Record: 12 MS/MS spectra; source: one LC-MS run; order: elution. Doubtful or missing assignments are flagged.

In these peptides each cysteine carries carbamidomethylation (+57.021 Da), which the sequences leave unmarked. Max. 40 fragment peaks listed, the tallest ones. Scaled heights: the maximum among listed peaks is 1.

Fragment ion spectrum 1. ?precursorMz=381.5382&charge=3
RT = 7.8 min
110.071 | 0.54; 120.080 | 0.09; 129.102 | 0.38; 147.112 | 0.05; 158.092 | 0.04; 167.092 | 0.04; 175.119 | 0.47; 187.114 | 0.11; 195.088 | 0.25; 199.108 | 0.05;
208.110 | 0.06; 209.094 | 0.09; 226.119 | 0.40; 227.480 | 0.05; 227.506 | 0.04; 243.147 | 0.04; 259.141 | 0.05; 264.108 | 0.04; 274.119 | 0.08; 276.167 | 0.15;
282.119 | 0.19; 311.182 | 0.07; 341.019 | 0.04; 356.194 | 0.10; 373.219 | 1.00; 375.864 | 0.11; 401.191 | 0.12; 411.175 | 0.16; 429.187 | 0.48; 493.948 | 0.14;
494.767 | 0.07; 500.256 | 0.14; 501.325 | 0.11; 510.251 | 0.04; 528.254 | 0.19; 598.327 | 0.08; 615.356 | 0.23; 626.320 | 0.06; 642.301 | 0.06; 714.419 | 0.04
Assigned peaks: {"y1 +R": 175.12, "y2 +T": 276.17, "y3 +P": 373.22, "y3^2": 187.11, "y5 +NK": 615.36, "y6 +V": 714.42, "b2 +HG": 195.09, "b3 +S": 282.12, "b4 +F": 429.19, "b5 +V": 528.25, "b6 +N": 642.30, "y1-NH3": 158.09, "y2-NH3": 259.14, "y3-NH3": 356.19, "y5-NH3": 598.33, "y9-NH3^2": 494.77, "b3-H2O": 264.11, "b4-H2O": 411.18, "b5-H2O": 510.25, "a2": 167.09, "a4": 401.19, "precursor-NH3^3": 375.86, "int PT": 199.11, "int NK": 243.15, "Imm-H": 110.07, "Imm-F": 120.08}
Peptide matches:
1. HGSFVNKPTR - secure

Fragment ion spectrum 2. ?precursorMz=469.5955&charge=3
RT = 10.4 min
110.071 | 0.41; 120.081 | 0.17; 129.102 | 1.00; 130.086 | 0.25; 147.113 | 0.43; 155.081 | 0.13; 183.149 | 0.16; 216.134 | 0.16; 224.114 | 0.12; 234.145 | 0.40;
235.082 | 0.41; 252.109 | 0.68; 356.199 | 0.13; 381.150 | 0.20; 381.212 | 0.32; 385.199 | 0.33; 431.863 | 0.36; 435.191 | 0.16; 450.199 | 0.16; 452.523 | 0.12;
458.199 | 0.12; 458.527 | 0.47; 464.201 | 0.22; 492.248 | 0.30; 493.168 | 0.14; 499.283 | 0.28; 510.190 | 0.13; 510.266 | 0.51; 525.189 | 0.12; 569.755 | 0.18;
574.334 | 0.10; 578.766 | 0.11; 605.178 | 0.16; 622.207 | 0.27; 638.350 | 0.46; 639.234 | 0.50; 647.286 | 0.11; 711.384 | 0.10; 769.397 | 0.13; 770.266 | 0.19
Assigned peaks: {"y1 +K": 147.11, "y5": 499.28, "y1-H2O": 129.10, "y1-NH3": 130.09}
Peptide matches:
1. AAGPIGNAQKPPTGK - uncertain
Probably mixed in: NHEEEMKEFSK, 3+, precursor 469.88. Ions: y2 234.15, b2 252.11, b3 381.15, y3 381.21, y5 638.35, b5 639.23

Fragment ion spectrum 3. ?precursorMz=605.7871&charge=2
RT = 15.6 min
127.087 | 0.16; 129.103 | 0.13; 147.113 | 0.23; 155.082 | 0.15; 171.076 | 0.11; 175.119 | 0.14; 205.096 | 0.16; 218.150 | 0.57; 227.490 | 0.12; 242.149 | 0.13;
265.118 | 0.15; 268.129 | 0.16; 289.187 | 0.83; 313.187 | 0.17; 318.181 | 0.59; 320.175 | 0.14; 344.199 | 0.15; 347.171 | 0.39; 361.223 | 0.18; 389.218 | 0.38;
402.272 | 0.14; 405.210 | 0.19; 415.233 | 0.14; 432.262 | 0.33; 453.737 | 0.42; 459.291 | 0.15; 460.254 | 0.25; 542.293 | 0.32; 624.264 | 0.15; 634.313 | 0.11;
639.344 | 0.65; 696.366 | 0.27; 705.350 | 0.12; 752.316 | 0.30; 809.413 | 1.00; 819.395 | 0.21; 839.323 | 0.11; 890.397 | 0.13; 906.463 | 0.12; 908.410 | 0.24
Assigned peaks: {"y1 +R": 175.12, "y6": 634.31, "y7 +A": 705.35, "y8 +N": 819.40, "a2": 265.12}
Peptide matches:
1. EYVNAGEVSSR - probable

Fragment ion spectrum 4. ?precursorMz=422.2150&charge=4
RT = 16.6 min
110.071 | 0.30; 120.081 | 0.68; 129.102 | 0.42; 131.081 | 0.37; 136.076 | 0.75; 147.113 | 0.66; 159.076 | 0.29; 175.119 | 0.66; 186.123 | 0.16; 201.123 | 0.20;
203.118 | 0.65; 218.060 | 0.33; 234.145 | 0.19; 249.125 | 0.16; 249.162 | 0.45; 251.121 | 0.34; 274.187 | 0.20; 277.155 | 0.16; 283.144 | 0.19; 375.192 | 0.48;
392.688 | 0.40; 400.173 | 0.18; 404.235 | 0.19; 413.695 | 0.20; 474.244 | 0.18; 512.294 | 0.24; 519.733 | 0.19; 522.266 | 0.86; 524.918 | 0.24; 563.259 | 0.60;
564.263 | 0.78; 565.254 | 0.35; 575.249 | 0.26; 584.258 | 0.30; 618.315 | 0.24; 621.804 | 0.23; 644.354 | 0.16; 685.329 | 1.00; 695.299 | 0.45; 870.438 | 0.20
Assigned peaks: {"y1 +R": 175.12, "y4 +HLS": 512.29, "y7 +TQE": 870.44, "y10^2 +DKE": 621.80, "y13^3 +GCL": 524.92, "Imm-H": 110.07}
Peptide matches:
1. LGCLDKETQEHLSR - probable

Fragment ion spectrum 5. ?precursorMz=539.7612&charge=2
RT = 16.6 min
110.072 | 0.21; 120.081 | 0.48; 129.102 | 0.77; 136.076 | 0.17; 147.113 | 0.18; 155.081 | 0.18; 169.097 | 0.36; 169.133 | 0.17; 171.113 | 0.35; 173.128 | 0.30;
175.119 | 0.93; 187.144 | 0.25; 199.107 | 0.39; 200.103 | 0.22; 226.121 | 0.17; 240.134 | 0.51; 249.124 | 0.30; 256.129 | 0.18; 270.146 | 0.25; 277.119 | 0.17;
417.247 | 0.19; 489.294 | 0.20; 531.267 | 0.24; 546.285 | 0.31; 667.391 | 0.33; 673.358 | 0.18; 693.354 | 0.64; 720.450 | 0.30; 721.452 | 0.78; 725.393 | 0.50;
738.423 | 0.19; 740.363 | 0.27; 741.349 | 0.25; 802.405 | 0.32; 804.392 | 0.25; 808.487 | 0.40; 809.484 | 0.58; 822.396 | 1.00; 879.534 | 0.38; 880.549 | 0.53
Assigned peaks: {"y1 +R": 175.12, "y5": 673.36, "y6 +E": 802.41, "b2 +FE": 277.12, "a2": 249.12, "Imm-F": 120.08}
Peptide matches:
1. FEEELQQR - probable

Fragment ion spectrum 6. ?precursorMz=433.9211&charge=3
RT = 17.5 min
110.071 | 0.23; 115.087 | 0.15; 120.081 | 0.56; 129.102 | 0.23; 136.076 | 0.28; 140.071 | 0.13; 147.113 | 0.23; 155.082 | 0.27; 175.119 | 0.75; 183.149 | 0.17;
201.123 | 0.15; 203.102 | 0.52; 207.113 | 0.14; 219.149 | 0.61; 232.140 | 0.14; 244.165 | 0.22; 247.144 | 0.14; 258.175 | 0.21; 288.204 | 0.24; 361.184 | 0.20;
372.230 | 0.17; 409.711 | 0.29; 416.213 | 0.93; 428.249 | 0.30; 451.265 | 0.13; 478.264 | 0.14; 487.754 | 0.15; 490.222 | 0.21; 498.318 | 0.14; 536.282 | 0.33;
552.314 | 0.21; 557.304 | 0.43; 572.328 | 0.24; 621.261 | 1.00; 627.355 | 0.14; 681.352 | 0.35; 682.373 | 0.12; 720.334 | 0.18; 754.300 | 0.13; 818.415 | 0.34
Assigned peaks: {"y1 +R": 175.12, "y4^2 +ALR": 258.18, "y6^2 +VE": 372.23, "y10^2": 572.33, "b5": 557.30, "y4-NH3": 498.32, "y5-NH3": 627.36, "precursor-NH3^3": 428.25}
Peptide matches:
1. RLASEVEALRR - probable

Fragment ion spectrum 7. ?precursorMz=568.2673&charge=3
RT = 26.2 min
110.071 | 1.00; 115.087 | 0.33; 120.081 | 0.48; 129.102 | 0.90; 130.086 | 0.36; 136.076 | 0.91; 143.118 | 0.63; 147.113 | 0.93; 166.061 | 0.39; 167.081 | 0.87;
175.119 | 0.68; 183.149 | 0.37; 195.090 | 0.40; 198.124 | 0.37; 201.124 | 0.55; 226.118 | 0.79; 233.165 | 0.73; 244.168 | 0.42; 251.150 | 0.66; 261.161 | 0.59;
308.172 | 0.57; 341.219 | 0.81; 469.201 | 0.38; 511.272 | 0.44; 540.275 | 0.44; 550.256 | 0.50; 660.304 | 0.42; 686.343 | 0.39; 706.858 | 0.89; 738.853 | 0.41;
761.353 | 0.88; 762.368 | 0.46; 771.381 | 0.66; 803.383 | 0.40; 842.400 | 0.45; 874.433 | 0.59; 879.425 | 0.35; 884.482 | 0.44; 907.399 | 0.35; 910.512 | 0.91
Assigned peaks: {"y1 +K": 147.11, "y7": 879.43, "y1-H2O": 129.10, "y1-NH3": 130.09, "Imm-H": 110.07, "Imm-Y": 136.08}
Peptide matches:
1. QMQEIGHAYYTAYK - uncertain

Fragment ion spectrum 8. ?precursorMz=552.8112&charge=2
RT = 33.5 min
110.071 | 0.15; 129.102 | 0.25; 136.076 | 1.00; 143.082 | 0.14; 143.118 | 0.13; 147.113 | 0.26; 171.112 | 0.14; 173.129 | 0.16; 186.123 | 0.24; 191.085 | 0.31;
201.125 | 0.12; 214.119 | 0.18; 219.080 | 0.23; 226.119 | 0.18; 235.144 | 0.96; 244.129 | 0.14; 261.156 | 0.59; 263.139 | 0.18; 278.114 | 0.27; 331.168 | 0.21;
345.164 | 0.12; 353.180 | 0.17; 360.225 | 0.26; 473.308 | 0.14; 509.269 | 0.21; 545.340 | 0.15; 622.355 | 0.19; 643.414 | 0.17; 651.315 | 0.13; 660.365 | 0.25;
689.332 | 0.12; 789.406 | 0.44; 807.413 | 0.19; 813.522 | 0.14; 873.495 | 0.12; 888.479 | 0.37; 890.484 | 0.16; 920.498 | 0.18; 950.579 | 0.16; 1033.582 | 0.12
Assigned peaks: {"y8": 890.48}
Peptide matches:
1. LTANAFLAQR - uncertain
Probably mixed in: SMVEDVTGLR, 2+, precursor 553.78. Ions: b2 219.08, y5 545.34, y6 660.37, y7 789.41, y8 888.48

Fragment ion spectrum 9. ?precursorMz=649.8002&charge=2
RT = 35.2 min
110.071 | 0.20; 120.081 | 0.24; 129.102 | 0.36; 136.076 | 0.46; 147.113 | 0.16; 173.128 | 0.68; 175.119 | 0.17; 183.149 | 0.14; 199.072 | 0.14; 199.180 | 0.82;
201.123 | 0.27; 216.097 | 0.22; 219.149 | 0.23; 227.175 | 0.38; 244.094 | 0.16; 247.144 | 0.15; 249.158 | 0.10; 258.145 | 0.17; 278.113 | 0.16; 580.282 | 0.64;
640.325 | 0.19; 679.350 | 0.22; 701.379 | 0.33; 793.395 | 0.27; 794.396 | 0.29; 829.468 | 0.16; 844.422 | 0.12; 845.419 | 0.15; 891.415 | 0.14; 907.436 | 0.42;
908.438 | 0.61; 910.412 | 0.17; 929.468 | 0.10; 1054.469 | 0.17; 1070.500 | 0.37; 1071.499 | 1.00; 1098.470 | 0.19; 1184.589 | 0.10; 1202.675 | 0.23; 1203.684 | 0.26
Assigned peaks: {"y1 +K": 147.11, "y8": 910.41, "y10 +GM": 1098.47, "b2 +SL": 201.12, "b3 +G": 258.15, "y1-H2O": 129.10, "a2": 173.13, "Imm-F": 120.08}
Peptide matches:
1. SLGMTDAFEEAK - probable
Probably mixed in: LLYNNVSNFGR, 2+, precursor 648.84. Ions: y1 175.12, b2 227.18, y5 580.28, y6 679.35, y7 793.40, y8 907.44, y9 1070.50

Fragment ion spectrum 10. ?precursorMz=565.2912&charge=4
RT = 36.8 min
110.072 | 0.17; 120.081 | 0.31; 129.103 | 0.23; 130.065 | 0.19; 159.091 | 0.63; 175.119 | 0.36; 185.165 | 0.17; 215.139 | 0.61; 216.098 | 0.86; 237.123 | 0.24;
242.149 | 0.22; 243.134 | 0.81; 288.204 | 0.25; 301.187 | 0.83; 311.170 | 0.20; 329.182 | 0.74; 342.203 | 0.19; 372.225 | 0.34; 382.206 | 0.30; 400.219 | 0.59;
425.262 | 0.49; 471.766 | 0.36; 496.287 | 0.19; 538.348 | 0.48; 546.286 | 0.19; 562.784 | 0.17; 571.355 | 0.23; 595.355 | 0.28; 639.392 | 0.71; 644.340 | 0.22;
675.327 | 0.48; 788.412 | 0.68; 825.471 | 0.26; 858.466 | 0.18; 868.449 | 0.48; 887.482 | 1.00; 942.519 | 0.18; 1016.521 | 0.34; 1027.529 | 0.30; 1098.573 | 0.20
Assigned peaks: {"y5": 571.36, "y7^2 +AT": 372.23, "y16^2": 788.41, "y20^2": 1016.52, "b3 +IID": 342.20, "b9": 942.52, "y1-H2O": 129.10}
Peptide matches:
1. IIDIIDTTGSGDVNTATVVEPK - probable

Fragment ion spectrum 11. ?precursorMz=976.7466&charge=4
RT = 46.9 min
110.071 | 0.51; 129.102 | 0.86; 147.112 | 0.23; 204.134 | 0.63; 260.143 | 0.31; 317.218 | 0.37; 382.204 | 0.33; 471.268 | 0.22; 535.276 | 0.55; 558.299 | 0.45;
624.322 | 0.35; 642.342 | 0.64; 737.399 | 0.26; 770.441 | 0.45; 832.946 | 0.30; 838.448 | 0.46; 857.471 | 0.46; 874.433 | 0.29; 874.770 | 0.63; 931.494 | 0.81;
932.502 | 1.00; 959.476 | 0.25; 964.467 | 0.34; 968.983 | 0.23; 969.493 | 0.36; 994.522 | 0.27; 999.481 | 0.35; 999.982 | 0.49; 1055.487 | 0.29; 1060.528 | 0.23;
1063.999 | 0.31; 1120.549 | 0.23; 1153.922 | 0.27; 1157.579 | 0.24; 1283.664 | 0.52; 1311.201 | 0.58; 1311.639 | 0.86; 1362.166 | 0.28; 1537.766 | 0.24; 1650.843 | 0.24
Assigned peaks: {"y1 +K": 147.11, "y2 +G": 204.13, "y3 +I": 317.22, "y7": 770.44, "y8 +S": 857.47, "y9 +H": 994.52, "y10 +Y": 1157.58, "y19^2": 999.48, "y20^2 +E": 1064.00, "y21^2 +L": 1120.55, "y25^3": 874.43, "b8": 932.50, "b9^2 +H": 535.28, "b11 +LT": 1283.66, "b11^2": 642.34, "b15^2": 832.95, "y1-H2O": 129.10, "y20-NH3^2": 1055.49, "int MK": 260.14, "int PGVQ": 382.20, "int PEFLHL": 737.40, "Imm-H": 110.07, "y25^3 M+1": 874.77, "y19^2 M+1": 999.98}
Peptide matches:
1. VSMKPEFLHLTPGVQLEAGGDNLGQQYHSPQEVIGK - probable

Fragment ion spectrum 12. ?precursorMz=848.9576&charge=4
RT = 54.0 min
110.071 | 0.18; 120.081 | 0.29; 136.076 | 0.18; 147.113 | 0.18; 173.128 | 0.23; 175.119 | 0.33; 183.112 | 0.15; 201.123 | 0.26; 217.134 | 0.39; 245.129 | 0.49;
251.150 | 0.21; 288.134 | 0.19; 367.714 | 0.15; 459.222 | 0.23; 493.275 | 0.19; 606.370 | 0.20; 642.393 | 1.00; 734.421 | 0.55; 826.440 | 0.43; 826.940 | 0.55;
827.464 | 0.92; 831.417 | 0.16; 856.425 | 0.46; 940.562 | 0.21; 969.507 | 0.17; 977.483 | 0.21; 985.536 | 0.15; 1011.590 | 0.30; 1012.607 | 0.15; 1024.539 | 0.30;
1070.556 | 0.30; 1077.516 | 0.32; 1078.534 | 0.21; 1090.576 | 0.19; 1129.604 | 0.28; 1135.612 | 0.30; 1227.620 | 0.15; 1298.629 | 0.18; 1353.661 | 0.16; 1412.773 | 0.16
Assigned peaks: {"y1 +R": 175.12, "y6": 642.39, "y8 +GQ": 827.46, "y9 +L": 940.56, "y10 +A": 1011.59, "y13 +LCQ": 1412.77, "y20^2": 1024.54, "y22^2 +PL": 1129.60, "b2 +HL": 251.15, "b4 +LE": 493.28, "b5 +L": 606.37, "b6 +Q": 734.42, "b6^2": 367.71, "b10": 1135.61, "int LS-CO": 173.13, "int LS-H2O": 183.11, "int LS": 201.12, "Imm-H": 110.07}
Peptide matches:
1. HLLELQLSSNPLGDAGVHVLCQALGQPGTVLR - probable

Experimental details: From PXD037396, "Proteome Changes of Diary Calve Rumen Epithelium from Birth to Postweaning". Sample source (organism): Bos taurus. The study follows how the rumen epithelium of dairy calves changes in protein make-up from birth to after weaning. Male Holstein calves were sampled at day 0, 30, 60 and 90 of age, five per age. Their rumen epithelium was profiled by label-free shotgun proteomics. The sample: strain: Holstein; material: rumen epithelium. The proteins had been digested by trypsin. The peptide ions were fragmented by HCD; the mass spectrometer was Q Exactive HF.